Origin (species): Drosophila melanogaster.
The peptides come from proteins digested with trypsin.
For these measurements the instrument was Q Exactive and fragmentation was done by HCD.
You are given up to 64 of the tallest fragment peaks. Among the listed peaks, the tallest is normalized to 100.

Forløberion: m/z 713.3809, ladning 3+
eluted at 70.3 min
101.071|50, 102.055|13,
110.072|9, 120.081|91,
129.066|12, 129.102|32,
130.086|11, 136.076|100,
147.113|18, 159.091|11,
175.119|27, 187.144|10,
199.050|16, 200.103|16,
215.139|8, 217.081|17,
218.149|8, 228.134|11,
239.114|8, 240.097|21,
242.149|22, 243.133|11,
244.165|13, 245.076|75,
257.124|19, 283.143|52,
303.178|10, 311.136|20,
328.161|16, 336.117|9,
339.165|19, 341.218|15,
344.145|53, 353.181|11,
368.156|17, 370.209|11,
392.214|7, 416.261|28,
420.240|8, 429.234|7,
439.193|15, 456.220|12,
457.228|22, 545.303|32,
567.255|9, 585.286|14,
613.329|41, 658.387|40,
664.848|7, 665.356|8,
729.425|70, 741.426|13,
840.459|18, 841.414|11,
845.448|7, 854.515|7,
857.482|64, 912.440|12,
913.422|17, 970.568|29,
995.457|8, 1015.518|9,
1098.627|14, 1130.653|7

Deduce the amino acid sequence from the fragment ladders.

A neutral mass of 2137.121 Da follows from the precursor at m/z 713.3809 with charge 3+.

y series (read from the C-terminus; start 19.018, water plus a proton):
y1 175.119: +156.101 = R
y2 303.178: +128.059 = Q
y3 416.261: +113.083 = L/I
y4 545.303: +129.042 = E
y5 658.387: +113.084 = L/I
y6 729.425: +71.038 = A
y7 857.482: +128.057 = Q
y8 970.568: +113.086 = L/I
y9 1098.627: +128.059 = Q
From: last y ion; to: whole peptide (MH+); difference: 1039.50 = residues not identified by this step

From the N-terminus, the b series, with one proton (1.007) as its origin:
b2 245.076: +244.069 = a mass that would fit D + E, or M(+15.99) + P
b3 344.145: +99.069 = V
b4 457.228: +113.083 = L/I
b5 585.286: +128.058 = Q
b ion 912.440: +327.154 = residues not identified by this step

Across the two ladders, b 912.440 to the complement of y 1098.627: 128.07 = Q

So far the sequence reads [244.069]VLQ[327.154]QQLQALELQR, with masses in place of the unread parts. L stands for leucine or isoleucine, which have the same mass.

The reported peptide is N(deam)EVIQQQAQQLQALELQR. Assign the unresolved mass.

Gap 244.069 -> N(deam)E (244.070)
Gap 327.154 -> QQA (327.154)
Its calculated mass is 2137.113 Da, and the precursor gives 2137.121.

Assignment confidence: 98%
Peak identities:
| m/z | ion |
|---|---|
| 245.08 | b2 |
| 729.43 | y6 |
| 857.48 | y7 |
| 344.15 | b3 |
| 101.07 | immonium Q |
| 658.39 | y5 |
| 545.30 | y4 |
| 970.57 | y8 |
| 416.26 | y3 |
| 175.12 | y1 |
| 457.23 | b4 |
| 840.46 | y7-NH3 |
| 217.08 | a2 |
| 328.16 | QQA internal |
| 341.22 | VIQ internal |
| 1098.63 | y9 |
| 585.29 | b5 |
| 102.06 | immonium E |
| 912.44 | b8 |
| 456.22 | QQQA internal |
| 370.21 | IQQ internal |
| 303.18 | y2 |
| 420.24 | y7-H2O^2+ |
| 429.23 | a4 |